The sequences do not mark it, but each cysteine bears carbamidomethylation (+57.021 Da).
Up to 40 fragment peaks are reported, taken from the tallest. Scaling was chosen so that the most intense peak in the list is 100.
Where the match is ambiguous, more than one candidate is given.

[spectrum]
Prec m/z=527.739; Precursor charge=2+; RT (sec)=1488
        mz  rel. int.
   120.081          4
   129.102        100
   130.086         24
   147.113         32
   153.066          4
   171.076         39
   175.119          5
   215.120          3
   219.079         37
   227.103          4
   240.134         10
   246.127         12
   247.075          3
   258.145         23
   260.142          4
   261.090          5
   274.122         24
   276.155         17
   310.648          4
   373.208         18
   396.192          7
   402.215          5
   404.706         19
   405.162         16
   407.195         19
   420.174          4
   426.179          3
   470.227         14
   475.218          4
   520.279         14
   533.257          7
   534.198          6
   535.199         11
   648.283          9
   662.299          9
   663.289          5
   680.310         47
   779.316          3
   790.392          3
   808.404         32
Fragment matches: y1+ (147.113); y2+ (276.155); y3+ (407.195); y4+ (520.279); y5+ (680.310); y6+ (808.404); y6++ (404.706); y7++ (470.227); b2+ (247.075); b4+ (535.199); b5+ (648.283); b6+ (779.316); y1-H2O+ (129.102); y1-NH3+ (130.086); y2-H2O+ (258.145); y5-H2O+ (662.299); y5-NH3+ (663.289); y6-H2O+ (790.392); y6-NH3++ (396.192); a2+ (219.079); internal CL-CO (246.127); internal MK (260.142); internal ME (261.090); internal CL (274.122); internal KCL (402.215); internal CLM (405.162); internal MKC (420.174); internal MKCL (533.257)
Best candidate: DMKCLMEK - 0.99
PTMs: only the fixed ones
Formula: C42H75N11O14S3
Theoretical neutral mass: 1053.4657 Da
Share of listed intensity explained: 83%
Bonds covered: 7 of 7

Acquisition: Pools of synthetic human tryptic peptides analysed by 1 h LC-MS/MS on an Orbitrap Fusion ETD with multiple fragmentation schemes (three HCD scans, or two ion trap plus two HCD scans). Sample details: run type: standard. Method used for fragmentation: HCD. The peptides are synthetic standards.